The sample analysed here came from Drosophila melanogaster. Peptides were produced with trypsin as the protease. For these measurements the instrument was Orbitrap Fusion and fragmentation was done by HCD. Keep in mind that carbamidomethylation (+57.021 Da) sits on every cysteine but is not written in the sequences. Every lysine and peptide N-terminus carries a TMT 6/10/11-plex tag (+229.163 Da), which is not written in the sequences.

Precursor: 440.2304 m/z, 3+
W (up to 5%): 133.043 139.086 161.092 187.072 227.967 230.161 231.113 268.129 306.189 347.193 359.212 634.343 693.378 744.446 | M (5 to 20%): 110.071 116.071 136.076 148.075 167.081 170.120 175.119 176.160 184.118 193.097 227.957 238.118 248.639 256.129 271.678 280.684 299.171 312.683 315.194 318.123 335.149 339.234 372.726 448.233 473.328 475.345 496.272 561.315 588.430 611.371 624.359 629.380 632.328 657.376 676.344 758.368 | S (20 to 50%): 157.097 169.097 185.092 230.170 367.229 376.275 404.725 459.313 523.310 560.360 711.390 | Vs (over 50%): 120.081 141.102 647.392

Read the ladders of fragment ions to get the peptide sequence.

Charge 3+ and m/z 440.2304 put the neutral mass of the precursor at 1317.669 Da.

y ladder, read from the C-terminal end, beginning with water plus a proton (19.018):
y1 175.119: +156.101 = R
y2 335.149: +160.030 = C(+57.02)
y3 448.233: +113.084 = L/I
y4 561.315: +113.082 = L/I
y5 676.344: +115.029 = D
From the final y ion to the full peptide (MH+): 642.33 = a gap (residues unknown)

b ladder from the N-terminus, baseline proton = 1.007:
b1 367.229: +366.222 = H with the terminal +229.16
b2 496.272: +129.043 = E
b4 758.368: +262.096 = a gap (could be D + F, or M + M, in either order)

Joining the ladders at b 496.272 and y 676.344: 147.07 = F

The matched peptide reads HEFDLICR and has a calculated mass of 1317.670 Da. The masses do not tell L from I, so that choice is not read from the ladders.

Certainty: 0.99
Peak assignments:
120.081	imm. F
230.170	intact tag
367.229	b1
448.233	y3
496.272	b2
561.315	y4
335.149	y2
676.344	y5
318.123	y2-17
758.368	b4
184.118	b1^2
110.071	imm. H
175.119	y1
248.639	b2^2
339.234	a1
133.043	imm. C(cam)